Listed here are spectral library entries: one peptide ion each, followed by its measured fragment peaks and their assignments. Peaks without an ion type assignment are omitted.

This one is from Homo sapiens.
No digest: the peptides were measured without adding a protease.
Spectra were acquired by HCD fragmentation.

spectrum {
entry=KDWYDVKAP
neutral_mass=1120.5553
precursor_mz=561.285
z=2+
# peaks
116.071	100 "y1"
187.108	42 "y2"
708.299	38 "b5"
302.114	25 "internal-DW"
159.092	21 "imm. W"
465.177	20 "internal-DWY"
244.130	17 "b2"
779.377	16 "a6"
807.368	16 "b6"
274.119	13 "internal-DW-28"
430.208	12 "b3"
580.205	10 "internal-DWYD"
228.170	10 "internal-VK"
136.076	9 "imm. Y"
279.098	9 "internal-YD"
226.117	9 "b2-18"
101.107	8 "a1"
593.278	8 "b4"
402.216	6 "a3"
227.102	6 "b2-17"
488.230	6 "y8-18^2"
169.098	6 "y2-18"
}
Confidence in the match: 0.99

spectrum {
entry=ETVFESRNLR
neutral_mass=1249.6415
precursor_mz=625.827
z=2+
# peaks
904.464	100 "y7-17"
757.396	60 "y6-17"
231.098	58 "b2"
175.119	54 "y1"
213.087	53 "b2-18"
203.103	40 "a2"
628.352	35 "y5-17"
323.194	33 "y5^2"
616.823	33 "parent-18^2"
312.156	32 "b3-18"
120.081	31 "imm. F"
1003.534	29 "y8-17"
561.306	26 "y9^2"
173.129	22 "internal-TV-28"
102.055	17 "a1"
921.492	15 "y7"
1048.543	14 "a9"
330.166	13 "b3"
461.250	12 "y7^2"
510.786	10 "y8^2"
402.245	10 "y3"
201.124	9 "internal-TV"
1076.550	8 "b9"
1104.574	8 "y9-17"
645.382	8 "y5"
774.427	8 "y6"
552.804	7 "y9-17^2"
}
Confidence in the match: 0.99